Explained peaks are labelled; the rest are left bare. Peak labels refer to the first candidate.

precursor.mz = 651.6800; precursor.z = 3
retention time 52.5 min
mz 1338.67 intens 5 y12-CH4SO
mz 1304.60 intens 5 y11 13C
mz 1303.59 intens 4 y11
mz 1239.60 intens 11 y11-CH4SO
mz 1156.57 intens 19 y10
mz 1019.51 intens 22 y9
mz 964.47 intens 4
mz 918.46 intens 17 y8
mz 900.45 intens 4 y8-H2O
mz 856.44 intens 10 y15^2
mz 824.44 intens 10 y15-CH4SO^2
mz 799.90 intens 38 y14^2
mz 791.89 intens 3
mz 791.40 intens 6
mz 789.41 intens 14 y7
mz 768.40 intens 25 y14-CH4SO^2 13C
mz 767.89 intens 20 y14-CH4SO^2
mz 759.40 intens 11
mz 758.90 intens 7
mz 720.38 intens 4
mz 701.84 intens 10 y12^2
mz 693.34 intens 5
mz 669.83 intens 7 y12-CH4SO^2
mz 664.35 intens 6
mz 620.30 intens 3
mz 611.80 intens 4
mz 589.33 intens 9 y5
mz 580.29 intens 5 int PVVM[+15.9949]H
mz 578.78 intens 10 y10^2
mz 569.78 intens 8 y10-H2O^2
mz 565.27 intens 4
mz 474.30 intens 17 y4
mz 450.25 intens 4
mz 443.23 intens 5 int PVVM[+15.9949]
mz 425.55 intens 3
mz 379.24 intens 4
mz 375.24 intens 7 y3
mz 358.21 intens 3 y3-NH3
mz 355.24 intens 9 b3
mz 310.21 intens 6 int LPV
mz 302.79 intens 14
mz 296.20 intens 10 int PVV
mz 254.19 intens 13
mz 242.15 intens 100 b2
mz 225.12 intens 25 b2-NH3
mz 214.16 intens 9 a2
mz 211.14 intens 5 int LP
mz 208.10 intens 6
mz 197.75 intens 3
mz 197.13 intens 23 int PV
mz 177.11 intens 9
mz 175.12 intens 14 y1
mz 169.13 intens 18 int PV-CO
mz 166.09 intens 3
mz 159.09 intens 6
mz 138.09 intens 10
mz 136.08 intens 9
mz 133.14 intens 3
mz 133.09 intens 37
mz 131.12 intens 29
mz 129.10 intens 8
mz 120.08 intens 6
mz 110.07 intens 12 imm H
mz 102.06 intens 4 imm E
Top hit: IQLPVVM[+15.9949]HTEAEDVSLR
Confidence: high, 99%
Alternative assignments: none
Molecular formula: C84H141N23O28S | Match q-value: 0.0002

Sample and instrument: The study's record names Mus musculus and Rattus norvegicus. Cleaved with trypsin. Peptide fragmentation: HCD.